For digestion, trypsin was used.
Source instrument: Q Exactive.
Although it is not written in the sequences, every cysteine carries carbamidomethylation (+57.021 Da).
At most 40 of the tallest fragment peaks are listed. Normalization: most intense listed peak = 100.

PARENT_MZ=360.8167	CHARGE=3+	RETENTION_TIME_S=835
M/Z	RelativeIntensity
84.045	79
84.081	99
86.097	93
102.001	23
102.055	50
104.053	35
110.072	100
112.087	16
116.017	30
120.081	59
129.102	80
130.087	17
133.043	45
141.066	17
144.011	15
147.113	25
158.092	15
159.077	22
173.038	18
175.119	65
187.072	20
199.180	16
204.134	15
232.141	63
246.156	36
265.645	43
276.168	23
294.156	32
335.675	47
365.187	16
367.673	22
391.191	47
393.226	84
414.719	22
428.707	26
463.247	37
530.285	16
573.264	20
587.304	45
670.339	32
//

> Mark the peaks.
175.119 [y1 +R]; 246.156 [y2 +A]; 393.226 [y3 +F]; 530.285 [y4 +H]; 265.645 [y4 2+]; 587.304 [y5 +G]; 294.156 [y5 2+]; 367.673 [y6 2+ +M[Oxidation]]; 158.092 [y1-NH3]; 670.339 [y6-CH4SO]; 335.675 [y6-CH4SO 2+]; 133.043 [a1]; 84.045 [imm(E-H2O)]; 102.055 [imm(E)]; 104.053 [imm(M)]; 110.072 [imm(H)]; 112.087 [imm(R-NH3)]; 120.081 [imm(F)]

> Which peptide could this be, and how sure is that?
{"CGEM[Oxidation]GHFAR": "very strong"}

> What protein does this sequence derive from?
Uncharacterized protein (MEDL_36151, A0A8S3SPZ7), residues 1416 to 1424 (not unique: other genes encoding it, 1).

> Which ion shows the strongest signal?
You are looking at imm(H) at m/z 110.072, which corresponds to the immonium ion of histidine.